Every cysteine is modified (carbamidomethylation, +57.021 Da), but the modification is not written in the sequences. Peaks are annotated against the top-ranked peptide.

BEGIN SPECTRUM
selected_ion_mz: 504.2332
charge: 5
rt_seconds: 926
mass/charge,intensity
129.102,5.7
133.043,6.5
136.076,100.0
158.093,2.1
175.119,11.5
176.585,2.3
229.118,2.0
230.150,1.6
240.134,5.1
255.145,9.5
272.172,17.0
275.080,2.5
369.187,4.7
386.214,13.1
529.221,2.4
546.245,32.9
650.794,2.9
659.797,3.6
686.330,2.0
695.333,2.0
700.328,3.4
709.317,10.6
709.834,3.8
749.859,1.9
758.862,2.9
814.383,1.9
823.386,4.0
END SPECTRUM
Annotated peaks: 175.12 is y1 +R, 272.17 is y2 +P, 386.21 is y3 +N, 546.25 is y4 +C, 709.32 is y5 +Y, 659.80 is b11^2, 758.86 is b13^2 +VV, 823.39 is b14^2 +E, 158.09 is y1-NH3, 255.15 is y2-NH3, 369.19 is y3-NH3, 529.22 is y4-NH3, 240.13 is b2-H2O, 650.79 is b11-H2O^2, 700.33 is b12-H2O^2, 749.86 is b13-H2O^2, 814.38 is b14-H2O^2, 230.15 is a2, 229.12 is internal EV, 275.08 is internal CN, 133.04 is Imm-C(cam), 136.08 is Imm-Y
Proposed peptide: EKTKEEYGHSEVVEYYCNPR
ID confidence: 0.90
Elemental formula: C109H161N29O38S | Explained intensity: 94% | Bonds covered: 8 of 19 | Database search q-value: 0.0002 | Source protein: Complement factor H (CFH, P08603) | Protein positions: 643-662 | Protein's organism: Homo sapiens | Observed mass: 2516.130 Da | Residues whose order the peaks leave open: E1-E11

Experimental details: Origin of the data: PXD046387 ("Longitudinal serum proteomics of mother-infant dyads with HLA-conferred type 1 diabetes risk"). Species of origin: Homo sapiens. Serum proteomes were profiled longitudinally in mother-infant dyads with HLA-conferred type 1 diabetes susceptibility, where infants were weaned to extensively hydrolyzed or regular infant formula. Maternal samples were taken in pregnancy, at delivery and postpartum, and infant samples from cord blood onward, to study feeding effects, dyad correlations and perinatal and age-related changes. Sample conditions: material: serum; clinical group: HLA-conferred type 1 diabetes risk. Proteins were cut into peptides with trypsin. Instrument = Q Exactive HF; fragmentation = HCD.